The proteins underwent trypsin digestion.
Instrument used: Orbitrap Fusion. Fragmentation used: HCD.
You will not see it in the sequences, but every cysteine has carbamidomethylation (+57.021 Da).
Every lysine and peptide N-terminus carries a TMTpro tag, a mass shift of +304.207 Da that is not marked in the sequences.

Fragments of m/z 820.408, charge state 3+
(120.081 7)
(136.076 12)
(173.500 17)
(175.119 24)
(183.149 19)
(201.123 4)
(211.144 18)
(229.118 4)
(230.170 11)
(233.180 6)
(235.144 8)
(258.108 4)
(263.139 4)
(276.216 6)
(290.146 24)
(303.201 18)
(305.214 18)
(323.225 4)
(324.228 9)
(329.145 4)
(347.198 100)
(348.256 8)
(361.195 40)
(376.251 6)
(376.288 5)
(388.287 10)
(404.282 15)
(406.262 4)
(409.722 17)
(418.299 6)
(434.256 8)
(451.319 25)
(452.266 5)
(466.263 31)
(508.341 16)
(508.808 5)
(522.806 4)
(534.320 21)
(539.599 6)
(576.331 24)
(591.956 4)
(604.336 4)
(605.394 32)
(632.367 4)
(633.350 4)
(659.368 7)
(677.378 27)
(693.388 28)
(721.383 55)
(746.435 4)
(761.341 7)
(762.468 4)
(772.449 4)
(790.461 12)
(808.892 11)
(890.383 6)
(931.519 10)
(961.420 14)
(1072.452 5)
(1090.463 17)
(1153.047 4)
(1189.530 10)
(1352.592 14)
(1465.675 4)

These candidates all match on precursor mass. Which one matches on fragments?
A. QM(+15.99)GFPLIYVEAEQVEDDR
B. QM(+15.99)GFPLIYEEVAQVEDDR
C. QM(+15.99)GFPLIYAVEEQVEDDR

Choice A, QM(+15.99)GFPLIYVEAEQVEDDR. Per candidate, the matched b and y ions number 9 for A, 6 for B and 7 for C.

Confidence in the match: 99%
Peak labels:
immonium F: 120.081
immonium Y: 136.076
y1: 175.119
y2: 290.146
cleaved tag: 305.214
y6: 761.341
y7: 890.383
y8: 961.420
y9-H2O: 1072.452
y9: 1090.463
y10: 1189.530
y11: 1352.592
y12: 1465.675